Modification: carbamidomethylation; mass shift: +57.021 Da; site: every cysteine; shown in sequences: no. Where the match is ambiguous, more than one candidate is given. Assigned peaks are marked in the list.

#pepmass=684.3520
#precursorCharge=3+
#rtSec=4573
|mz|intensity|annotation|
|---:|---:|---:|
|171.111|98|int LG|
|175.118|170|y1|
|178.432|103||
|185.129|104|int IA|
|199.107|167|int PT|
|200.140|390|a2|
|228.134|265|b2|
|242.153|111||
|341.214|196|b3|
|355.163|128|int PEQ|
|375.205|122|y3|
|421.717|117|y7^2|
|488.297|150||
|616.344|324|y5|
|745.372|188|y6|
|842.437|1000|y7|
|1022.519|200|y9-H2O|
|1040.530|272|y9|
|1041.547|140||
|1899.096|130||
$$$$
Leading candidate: NLLQELGQDPTPEQIAER
Match probability: 90%
Chemical formula: C87H143N25O32; Mass error: +0.5 ppm; Intensity explained: 85%; Backbone bonds with an ion: 8 of 17; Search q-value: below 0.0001; Protein match: RNA polymerase sigma factor SigA (sigA, P0A4I9); Location: 225-242; Taxon: Streptococcus pneumoniae; Precursor neutral mass: 2050.034 Da

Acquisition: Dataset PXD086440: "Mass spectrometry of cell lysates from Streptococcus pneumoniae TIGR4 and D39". Species listed for the study: Streptococcus pneumoniae TIGR4 and Streptococcus pneumoniae D39. Filtered lysates separated on Superdex 75 SEC; fractions 4-5 concentrated (10 kDa cutoff), run on 12% SDS-PAGE, Coomassie-stained bands excised and trypsin-digested; LC-MS/MS on Q Exactive HF. Sample details: strain: TIGR4; genotype: wild type; material: cell lysate; extract: size-exclusion fractions 4-5, >10 kDa, SDS-PAGE band. Peptides were produced with trypsin as the protease. The peptides were measured on Q Exactive HF.